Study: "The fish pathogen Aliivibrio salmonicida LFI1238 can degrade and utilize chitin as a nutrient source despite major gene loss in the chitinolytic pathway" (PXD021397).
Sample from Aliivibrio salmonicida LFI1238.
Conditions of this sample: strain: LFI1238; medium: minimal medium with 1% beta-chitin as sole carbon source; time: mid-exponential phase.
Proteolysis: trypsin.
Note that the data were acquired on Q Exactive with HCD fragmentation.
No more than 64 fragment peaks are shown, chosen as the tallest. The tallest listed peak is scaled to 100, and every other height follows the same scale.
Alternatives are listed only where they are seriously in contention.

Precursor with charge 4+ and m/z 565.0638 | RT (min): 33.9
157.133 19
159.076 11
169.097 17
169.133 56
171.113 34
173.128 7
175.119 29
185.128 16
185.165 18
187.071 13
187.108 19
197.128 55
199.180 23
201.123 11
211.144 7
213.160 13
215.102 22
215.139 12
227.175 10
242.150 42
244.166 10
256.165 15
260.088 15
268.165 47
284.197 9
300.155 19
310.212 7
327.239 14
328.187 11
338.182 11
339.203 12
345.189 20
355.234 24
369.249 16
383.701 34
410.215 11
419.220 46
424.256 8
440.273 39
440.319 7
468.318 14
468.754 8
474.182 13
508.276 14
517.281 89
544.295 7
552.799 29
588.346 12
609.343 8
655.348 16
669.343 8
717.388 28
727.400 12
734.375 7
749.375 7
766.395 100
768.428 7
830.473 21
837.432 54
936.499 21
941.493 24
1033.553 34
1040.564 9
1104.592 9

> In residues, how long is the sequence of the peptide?
Number of residues: 22.

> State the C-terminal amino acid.
Residue: arginine (R).

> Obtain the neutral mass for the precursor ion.
Neutral mass: 2256.226 Da; formula: (m/z − 1.00728) × 4.

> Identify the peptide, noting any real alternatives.
VAALLSGDVDVIAPVAPNDHKR (confidence 99%)

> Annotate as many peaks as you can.
AL-CO internal 157.13, AP internal 169.10, PV-CO internal 169.13, b2 171.11, LS-CO internal 173.13, y1 175.12, AL internal 185.13, VI-CO internal 185.17, DV-CO internal 187.11, PV internal 197.13, LL-CO internal 199.18, LS internal 201.12, VI internal 213.16, DV internal 215.10, LL internal 227.18, b3 242.15, AAL internal 256.17, SGD internal 260.09, APV internal 268.17, VIA internal 284.20, a4 327.24, DVI internal 328.19, APVA internal 339.20, y9+++ 345.19, b4 355.23, AALL internal 369.25, y6++ 383.70, y7-H2O++ 410.22, y7++ 419.22, y3 440.27, b5 468.32, y8++ 468.75, y9-H2O++ 508.28, y9++ 517.28, y10++ 552.80, y11++ 609.34, y5 669.34, b8 727.40, y6-NH3 749.38, y6 766.40, y7 837.43, y8 936.50, b10 941.49, y9 1033.55, b11 1040.56, y10 1104.59

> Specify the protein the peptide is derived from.
Transport protein, extracellular solute-binding protein (VSAL_I0095, B6EP54), residues 235 to 256.

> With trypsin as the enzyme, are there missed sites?
1, after K21.

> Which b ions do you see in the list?
b2, b3, b4, b5, b8, b10 and b11.